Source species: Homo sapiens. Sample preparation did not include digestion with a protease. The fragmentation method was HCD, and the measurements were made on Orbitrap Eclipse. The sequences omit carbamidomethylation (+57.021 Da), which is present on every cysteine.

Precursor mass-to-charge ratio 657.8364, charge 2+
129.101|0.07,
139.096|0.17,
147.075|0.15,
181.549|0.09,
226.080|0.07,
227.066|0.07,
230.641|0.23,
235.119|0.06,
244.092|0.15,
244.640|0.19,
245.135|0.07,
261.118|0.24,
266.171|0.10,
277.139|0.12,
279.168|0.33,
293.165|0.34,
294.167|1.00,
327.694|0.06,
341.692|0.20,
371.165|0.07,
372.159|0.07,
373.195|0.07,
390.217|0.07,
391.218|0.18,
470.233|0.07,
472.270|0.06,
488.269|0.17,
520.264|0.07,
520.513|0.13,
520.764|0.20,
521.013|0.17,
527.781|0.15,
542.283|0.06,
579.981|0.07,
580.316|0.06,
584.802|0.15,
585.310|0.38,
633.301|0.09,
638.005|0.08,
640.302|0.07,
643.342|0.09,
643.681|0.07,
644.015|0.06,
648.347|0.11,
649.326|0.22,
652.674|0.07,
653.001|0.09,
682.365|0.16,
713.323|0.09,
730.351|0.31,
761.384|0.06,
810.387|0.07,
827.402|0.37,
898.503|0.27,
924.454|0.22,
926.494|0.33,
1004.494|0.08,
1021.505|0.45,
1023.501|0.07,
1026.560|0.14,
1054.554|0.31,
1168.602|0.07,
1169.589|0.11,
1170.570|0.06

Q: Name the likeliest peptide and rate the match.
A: RHPPPPPFQNQ
Estimated confidence: firm

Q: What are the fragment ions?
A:
m/z 147.08: y1
m/z 235.12: internal HP
m/z 244.09: y2-17
m/z 261.12: y2
m/z 266.17: a2
m/z 277.14: b2-17
m/z 293.17: b5(2+)
m/z 294.17: b2
m/z 341.69: b6(2+)
m/z 371.17: y3-18
m/z 390.22: b7(2+)
m/z 391.22: b3
m/z 488.27: b4
m/z 527.78: b9(2+)
m/z 584.80: b10(2+)
m/z 633.30: y5
m/z 649.33: prec-17(2+)
m/z 713.32: y6-17
m/z 730.35: y6
m/z 827.40: y7
m/z 898.50: a8
m/z 924.45: y8
m/z 926.49: b8
m/z 1021.51: y9
m/z 1026.56: a9
m/z 1054.55: b9
m/z 1168.60: b10

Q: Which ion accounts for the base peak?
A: For m/z 294.167, the assignment is b2: the first 2 residues (RH), charge 1+.

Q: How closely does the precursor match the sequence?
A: The mass error is -3.5 ppm, as the calculated m/z is 657.8387.

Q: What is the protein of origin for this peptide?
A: Proline-rich protein 4 (PRR4, Q16378), residues 81 to 91.

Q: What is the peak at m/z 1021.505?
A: m/z: 1021.505 | Ion: y9 | Description: the last 9 residues (PPPPPFQNQ), charge 1+